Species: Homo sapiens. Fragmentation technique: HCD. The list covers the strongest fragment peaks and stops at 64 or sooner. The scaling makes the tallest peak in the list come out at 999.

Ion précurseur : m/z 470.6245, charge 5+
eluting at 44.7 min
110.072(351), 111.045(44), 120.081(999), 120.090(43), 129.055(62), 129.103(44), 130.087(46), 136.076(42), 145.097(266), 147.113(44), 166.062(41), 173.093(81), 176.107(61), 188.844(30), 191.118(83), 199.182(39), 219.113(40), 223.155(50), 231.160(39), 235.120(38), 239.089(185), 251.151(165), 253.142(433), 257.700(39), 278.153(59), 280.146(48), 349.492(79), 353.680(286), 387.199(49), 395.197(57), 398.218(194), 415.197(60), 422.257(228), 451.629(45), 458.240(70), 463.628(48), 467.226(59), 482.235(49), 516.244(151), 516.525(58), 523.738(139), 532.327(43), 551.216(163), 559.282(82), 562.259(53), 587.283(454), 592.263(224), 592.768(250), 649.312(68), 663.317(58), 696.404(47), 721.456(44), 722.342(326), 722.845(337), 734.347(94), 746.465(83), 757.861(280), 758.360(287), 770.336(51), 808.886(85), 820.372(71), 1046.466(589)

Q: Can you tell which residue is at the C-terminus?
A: K, that is, lysine.

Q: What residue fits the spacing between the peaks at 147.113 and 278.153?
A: The spacing comes out at 131.040. That corresponds to methionine (M), residue mass 131.040.

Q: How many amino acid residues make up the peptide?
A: The peptide has 19 residues.

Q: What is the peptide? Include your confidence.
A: ATREEFTAFLHPEEFEHMK [very high]

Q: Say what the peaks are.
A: imm F at 120.081, y8 at 1046.466, b5 at 587.283, imm H at 110.072, y11²⁺ iso1 at 722.845, y11²⁺ at 722.342, y12²⁺ iso1 at 758.360, y12²⁺ at 757.861, a2 at 145.097, y9²⁺ iso1 at 592.768, y9²⁺ at 592.263, int FLH at 398.218, int LH at 251.151, int TREE at 516.244, y8²⁺ at 523.738, b6 at 734.347, int AF-CO at 191.118, a5 at 559.282, b2 at 173.093, y8³⁺ at 349.492, y6 at 820.372, b4 at 458.240, int REE at 415.197, p-NH3⁵⁺ at 467.226, y2 at 278.153, int LH-CO at 223.155, int TRE at 387.199, y1-NH3 at 130.087, y1 at 147.113, y1-H2O at 129.103, int AF at 219.113, int HP at 235.120

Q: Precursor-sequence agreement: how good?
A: The expected m/z is 470.6252, making the error -1.5 ppm.

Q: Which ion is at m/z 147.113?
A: At m/z 147.113: y1, corresponding to the last residue (K), charge 1+.

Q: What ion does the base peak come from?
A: The ion imm F accounts for m/z 120.081: the immonium ion of phenylalanine.

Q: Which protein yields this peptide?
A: Reticulocalbin-1 (RCN1, Q15293), residues 186 to 204.